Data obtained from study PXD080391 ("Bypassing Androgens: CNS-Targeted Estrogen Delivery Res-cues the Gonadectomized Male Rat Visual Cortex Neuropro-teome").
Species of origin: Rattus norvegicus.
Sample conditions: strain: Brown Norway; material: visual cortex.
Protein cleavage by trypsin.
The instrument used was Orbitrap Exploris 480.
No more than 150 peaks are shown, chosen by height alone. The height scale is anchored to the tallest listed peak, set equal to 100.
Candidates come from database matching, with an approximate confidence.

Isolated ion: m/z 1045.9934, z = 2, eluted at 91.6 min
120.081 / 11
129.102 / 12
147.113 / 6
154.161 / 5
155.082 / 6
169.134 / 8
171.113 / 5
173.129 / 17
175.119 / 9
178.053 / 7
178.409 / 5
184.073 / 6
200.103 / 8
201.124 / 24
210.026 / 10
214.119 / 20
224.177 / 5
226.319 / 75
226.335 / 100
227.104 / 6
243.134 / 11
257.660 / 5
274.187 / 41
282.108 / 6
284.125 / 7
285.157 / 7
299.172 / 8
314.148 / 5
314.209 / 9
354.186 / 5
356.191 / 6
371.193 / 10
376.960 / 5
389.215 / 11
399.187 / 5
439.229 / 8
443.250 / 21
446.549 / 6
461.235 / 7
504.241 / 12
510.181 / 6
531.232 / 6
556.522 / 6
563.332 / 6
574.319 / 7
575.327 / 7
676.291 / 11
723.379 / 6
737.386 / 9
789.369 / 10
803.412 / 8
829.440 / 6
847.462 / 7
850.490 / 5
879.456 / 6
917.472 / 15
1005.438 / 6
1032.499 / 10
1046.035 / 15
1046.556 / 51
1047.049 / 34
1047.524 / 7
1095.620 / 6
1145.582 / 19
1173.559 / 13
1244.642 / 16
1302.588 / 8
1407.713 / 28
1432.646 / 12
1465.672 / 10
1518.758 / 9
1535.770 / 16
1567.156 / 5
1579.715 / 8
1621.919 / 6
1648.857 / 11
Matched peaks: y2-NH3 (201.124) | b2 (214.119) | y10 (1173.559) | y1-H2O (129.102) | y12 (1465.672) | y6 (737.386) | y11 (1302.588) | b3 (285.157) | y5 (574.319) | y4 (461.235) | y8 (879.456) | y1 (147.113)
Best candidate: VNAQAAAYEYMAAYIENAK
Probability: 90%
PTMs: none
Formula: C93H139N23O30S
Calculated mass: 2089.9779 Da
Error: -2.7 ppm
Cleavages seen: 10 of 18
Species: Rattus norvegicus
Stretches of unproven order: V1-N2, Q4-A7, Y10-M11, E16-A18